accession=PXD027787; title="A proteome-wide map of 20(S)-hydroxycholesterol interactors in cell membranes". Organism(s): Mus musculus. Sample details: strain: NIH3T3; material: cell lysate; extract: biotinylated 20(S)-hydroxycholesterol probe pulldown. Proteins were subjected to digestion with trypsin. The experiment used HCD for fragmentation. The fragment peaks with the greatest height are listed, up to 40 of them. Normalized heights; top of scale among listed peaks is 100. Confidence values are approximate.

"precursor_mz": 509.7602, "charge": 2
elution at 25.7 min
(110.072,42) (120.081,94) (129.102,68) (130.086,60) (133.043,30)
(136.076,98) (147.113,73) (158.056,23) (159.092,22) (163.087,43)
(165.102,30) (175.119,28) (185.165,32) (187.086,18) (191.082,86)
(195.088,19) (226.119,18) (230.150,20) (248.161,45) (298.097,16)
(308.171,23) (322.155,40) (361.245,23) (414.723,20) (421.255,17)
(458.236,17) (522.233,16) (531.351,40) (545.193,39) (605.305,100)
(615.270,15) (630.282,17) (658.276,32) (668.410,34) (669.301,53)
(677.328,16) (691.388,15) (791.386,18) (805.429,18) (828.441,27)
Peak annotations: y1 +K 147.113 | y2 +T 248.161 | y3 +L 361.245 | y5 +GI 531.351 | y6 +H 668.410 | y7 +C[Carbamidomethyl] 828.441 | y7(2+) 414.723 | b1 +[Carbamyl]-F 191.082 | b4 +C[Carbamidomethyl]HG 545.193 | b5 +I 658.276 | y1-H2O 129.102 | y1-NH3 130.086 | y2-H2O 230.150 | a1 163.087 | a5 630.282 | internal-HG 195.088 | internal-C[Carbamidomethyl]H 298.097 | internal-HGI 308.171 | internal-HGIL 421.255 | imm H 110.072 | imm F 120.081 | imm C(cam) 133.043
Call: [Carbamyl]-FC[Carbamidomethyl]HGILTK (probable)
Molecular formula: C45H71N13O12S; Calculated monoisotopic mass: 1017.5066 Da; Error: -0.7 ppm; Share of listed intensity explained: 60%; Backbone bonds with an ion: 7 of 7; Taxon: Mus musculus; Neutral mass: 1017.506 Da; Residues whose order the peaks leave open: none